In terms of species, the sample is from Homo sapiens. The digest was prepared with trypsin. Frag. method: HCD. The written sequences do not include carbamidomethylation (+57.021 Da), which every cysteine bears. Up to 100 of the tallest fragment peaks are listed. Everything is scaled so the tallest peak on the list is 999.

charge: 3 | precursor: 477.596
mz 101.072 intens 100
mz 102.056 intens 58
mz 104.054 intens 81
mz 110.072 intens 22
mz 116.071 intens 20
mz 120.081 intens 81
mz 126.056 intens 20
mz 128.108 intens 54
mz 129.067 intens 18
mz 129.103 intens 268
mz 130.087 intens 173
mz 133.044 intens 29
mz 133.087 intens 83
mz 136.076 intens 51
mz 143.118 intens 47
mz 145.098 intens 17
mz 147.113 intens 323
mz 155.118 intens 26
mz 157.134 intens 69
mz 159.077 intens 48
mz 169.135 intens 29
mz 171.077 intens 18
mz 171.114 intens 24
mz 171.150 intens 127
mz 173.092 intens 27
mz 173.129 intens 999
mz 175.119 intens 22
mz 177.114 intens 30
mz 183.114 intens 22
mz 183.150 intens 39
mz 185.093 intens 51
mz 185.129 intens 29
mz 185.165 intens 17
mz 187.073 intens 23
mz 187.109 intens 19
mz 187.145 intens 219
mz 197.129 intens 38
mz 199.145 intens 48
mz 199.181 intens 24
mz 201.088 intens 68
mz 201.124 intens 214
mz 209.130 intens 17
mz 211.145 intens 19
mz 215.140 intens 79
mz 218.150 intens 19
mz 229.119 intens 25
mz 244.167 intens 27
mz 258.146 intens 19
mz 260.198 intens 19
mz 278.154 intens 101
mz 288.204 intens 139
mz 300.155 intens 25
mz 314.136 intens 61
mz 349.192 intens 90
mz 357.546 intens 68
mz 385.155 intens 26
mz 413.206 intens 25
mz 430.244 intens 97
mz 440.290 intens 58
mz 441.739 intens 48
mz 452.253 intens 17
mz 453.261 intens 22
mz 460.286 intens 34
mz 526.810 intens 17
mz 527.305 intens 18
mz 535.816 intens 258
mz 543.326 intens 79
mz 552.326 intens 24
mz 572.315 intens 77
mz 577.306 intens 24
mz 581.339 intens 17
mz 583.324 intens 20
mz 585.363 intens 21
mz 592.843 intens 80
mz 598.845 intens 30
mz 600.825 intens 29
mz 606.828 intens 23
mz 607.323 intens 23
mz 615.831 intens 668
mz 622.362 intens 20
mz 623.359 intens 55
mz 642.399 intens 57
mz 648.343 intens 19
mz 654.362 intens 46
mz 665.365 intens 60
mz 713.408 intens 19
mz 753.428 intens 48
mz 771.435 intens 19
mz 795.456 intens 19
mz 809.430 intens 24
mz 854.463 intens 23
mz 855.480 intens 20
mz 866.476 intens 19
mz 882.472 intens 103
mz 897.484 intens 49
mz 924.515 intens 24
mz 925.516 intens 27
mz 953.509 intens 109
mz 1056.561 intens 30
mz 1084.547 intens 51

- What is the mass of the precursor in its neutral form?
  Multiplying (m/z − 1.00728) by 3 gives a neutral mass of 1429.766 Da.

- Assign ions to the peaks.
  - 147.113: y1
- 278.154: y2
- 349.192: y3
- 577.306: y5
- 648.343: y6
- 572.315: y10++
- 615.831: y11++
- 665.365: y12++
- 201.124: b2
- 129.103: y1-H2O
- 130.087: y1-NH3
- 606.828: y11-H2O++
- 607.323: y11-NH3++
- 183.114: b2-H2O
- 173.129: a2
- 143.118: int AV-CO
- 157.134: int LA-CO
- 171.114: int AV
- 173.092: int EA-CO
- 185.093: int SP
- 185.129: int LA
- 187.109: int VS
- 201.088: int EA
- 229.119: int VE
- 300.155: int AVE
- 102.056: E immonium
- 104.054: M immonium

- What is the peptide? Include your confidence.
  TVSPRELAVEAMK (firm)

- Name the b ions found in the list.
  b2.

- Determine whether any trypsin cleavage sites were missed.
  Yes; the enzyme missed 1, after R5.

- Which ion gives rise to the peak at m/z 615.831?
  m/z 615.831 is labelled y11++, which refers to the last 11 residues (SPRELAVEAMK), charge 2+.